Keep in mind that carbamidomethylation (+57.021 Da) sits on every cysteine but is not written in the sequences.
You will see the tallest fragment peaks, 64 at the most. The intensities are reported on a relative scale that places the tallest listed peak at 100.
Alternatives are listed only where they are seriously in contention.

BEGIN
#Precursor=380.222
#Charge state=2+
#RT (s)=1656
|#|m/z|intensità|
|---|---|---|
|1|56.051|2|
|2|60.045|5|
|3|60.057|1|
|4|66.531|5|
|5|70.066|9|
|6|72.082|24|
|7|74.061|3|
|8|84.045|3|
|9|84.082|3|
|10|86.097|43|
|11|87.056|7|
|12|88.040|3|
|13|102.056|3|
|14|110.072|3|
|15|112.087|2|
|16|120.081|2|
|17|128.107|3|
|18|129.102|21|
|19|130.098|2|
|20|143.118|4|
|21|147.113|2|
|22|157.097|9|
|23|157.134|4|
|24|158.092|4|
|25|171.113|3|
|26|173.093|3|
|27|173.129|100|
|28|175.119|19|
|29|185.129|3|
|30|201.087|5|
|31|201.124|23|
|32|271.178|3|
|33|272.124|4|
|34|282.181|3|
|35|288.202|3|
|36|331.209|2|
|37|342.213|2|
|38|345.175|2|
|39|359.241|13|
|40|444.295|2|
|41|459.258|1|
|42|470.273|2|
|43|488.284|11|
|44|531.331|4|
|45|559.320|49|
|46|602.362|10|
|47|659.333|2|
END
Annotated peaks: 175.119 is y1 +R, 288.202 is y2 +I, 359.241 is y3 +A, 488.284 is y4 +E, 559.320 is y5 +A, 201.124 is b2 +SL, 158.092 is y1-NH3, 271.178 is y2-NH3, 342.213 is y3-NH3, 470.273 is y4-H2O, 60.045 is a1, 173.129 is a2, 157.134 is LA-CO internal, 173.093 is AE-CO internal, 185.129 is LA internal, 201.087 is AE internal, 272.124 is AEA internal, 84.045 is imm(E-H2O), 86.097 is imm(L/I), 102.056 is imm(E), 112.087 is imm(R-NH3)
Assignment: SLAEAIR
Confidence: highly likely
Modified residues: none; Order taken from the database: S1-L2

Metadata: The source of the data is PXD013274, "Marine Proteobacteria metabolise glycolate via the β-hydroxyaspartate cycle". Sample source (organism): Paracoccus denitrificans PD1222. Sample conditions: strain: PD1222; material: cells; time: mid-exponential phase; extract: SDS lysate, tryptic peptides (SP3). Digestion protease: trypsin. Data were collected on Q Exactive.